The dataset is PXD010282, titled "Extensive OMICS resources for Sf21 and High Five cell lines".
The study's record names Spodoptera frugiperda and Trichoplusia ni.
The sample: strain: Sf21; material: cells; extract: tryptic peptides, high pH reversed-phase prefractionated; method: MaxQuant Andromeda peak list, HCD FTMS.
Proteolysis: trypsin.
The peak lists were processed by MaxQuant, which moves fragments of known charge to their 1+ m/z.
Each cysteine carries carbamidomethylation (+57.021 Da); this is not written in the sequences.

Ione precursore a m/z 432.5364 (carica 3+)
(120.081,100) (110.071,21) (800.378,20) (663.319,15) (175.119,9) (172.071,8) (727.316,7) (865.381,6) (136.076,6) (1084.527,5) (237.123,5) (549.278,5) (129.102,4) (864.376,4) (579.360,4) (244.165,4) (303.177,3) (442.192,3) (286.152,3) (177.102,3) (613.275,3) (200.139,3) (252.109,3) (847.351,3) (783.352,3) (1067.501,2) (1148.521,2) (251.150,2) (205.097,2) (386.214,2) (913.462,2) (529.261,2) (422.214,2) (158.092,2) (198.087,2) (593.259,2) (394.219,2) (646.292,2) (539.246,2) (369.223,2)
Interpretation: FGNIHNYM[Oxidation]QR
Assignment confidence: very high, 99%
Calculated monoisotopic mass: 1294.5877 Da | Error: -0.2 ppm | Matched intensity: 83% | Cleavages seen: 7 of 9 | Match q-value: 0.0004 | Stretches of unproven order: N3-I4, Y7-M8
Assigned peaks: 175.119 y1, 303.177 y2, 613.275 y4, 727.316 y5, 864.376 y6, 1148.521 y9, 205.097 b2, 158.092 y1-NH3, 286.152 y2-NH3, 386.214 y3-CH4SO, 549.278 y4-CH4SO, 663.319 y5-CH4SO, 800.378 y6-CH4SO, 847.351 y6-NH3, 913.462 y7-CH4SO, 1084.527 y9-CH4SO, 177.102 a2, 172.071 GN internal, 251.150 IH internal, 252.109 HN internal, 422.214 GNIH internal, 110.071 immonium H, 120.081 immonium F, 136.076 immonium Y